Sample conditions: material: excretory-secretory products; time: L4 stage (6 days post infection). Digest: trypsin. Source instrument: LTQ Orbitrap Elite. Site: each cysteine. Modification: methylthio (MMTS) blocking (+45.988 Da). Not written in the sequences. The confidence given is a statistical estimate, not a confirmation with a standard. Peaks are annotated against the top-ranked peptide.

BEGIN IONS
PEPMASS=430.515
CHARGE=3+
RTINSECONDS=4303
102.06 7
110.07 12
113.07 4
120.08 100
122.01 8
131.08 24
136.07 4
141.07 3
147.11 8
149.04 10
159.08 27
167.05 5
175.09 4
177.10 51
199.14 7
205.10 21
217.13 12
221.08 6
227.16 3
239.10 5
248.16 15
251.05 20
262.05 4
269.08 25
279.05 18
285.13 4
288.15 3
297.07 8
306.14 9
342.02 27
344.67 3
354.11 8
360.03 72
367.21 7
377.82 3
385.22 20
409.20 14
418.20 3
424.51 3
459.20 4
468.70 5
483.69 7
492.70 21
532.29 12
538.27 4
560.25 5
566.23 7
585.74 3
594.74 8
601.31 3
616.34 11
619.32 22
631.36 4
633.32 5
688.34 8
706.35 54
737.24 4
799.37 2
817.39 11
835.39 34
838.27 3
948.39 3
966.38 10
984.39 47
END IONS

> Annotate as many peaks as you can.
imm(F) 120.08 | y6 706.35 | GF-CO internal 177.10 | y8 984.39 | y7 835.39 | b2 159.08 | FC-CO internal 269.08 | a2 131.08 | y5 619.32 | GF internal 205.10 | y8++ 492.70 | y3 385.22 | CE-CO internal 251.05 | CE internal 279.05 | y2 248.16 | y7-H2O++ 409.20 | imm(H) 110.07 | y4 532.29 | y7-H2O 817.39 | y8-H2O 966.38 | b3 306.14 | FC internal 297.07 | y10++ 594.74 | y6-H2O 688.34 | y9++ 566.23 | y3-H2O 367.21 | y8-H2O++ 483.69 | FH internal 285.13 | SSFH internal 459.20 | y7++ 418.20 | y9+++ 377.82 | y5-H2O 601.31 | parent-H2O+++ 424.51 | y6-H2O++ 344.67 | y10-H2O++ 585.74

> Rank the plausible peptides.
TGFCESSFHTK
Est. probability: 99%
Runners-up: none